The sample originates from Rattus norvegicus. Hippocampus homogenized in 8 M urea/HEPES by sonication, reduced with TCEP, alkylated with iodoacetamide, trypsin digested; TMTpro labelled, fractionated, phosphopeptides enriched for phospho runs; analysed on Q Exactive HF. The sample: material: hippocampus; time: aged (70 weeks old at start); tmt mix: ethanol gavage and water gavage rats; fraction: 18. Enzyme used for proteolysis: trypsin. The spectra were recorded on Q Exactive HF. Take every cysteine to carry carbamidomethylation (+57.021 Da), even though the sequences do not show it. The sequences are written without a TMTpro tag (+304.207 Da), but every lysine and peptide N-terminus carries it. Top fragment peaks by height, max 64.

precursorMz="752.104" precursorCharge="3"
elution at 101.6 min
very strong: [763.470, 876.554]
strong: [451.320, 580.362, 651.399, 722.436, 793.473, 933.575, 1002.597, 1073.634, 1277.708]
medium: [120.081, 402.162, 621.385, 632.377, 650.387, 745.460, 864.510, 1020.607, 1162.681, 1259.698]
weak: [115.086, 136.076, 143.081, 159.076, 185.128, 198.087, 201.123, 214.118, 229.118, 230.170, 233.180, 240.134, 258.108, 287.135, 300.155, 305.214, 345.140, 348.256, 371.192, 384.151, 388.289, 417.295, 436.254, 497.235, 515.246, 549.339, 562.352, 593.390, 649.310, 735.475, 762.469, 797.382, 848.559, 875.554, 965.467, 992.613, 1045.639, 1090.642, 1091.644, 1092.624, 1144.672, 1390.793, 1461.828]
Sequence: MLTLLGSAADIAAAAEK
Chance of being right: 99%
Calculated mass: 2253.2899 Da
Share of listed intensity explained: 88%
Bonds covered: 16 of 16
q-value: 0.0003
Protein: E3 ubiquitin-protein ligase (Dtx3l, D3Z8X6)
Position in protein: 389-405
Organism: Rattus norvegicus
Observed mass: 2253.290 Da
Peaks accounted for: 115.086 = internal AA-CO | 143.081 = internal AA | 159.076 = internal SA | 185.128 = internal IA | 201.123 = internal DI-CO | 214.118 = internal AAA | 229.118 = internal DI | 258.108 = internal AAD | 287.135 = internal GSAA | 300.155 = internal ADI | 305.214 = intact tag | 345.140 = internal SAAD | 371.192 = internal AADI | 436.254 = b1 | 451.320 = y1 | 549.339 = b2 | 562.352 = y2-H2O | 580.362 = y2 | 632.377 = b3-H2O | 650.387 = b3 | 651.399 = y3 | 722.436 = y4 | 735.475 = a4 | 745.460 = b4-H2O | 763.470 = b4 | 793.473 = y5 | 848.559 = a5 | 864.510 = y6 | 876.554 = b5 | 933.575 = b6 | 992.613 = a7 | 1002.597 = b7-H2O | 1020.607 = b7 | 1073.634 = b8-H2O | 1091.644 = b8 | 1092.624 = y8 | 1144.672 = b9-H2O | 1162.681 = b9 | 1259.698 = b10-H2O | 1277.708 = b10 | 1390.793 = b11 | 1461.828 = b12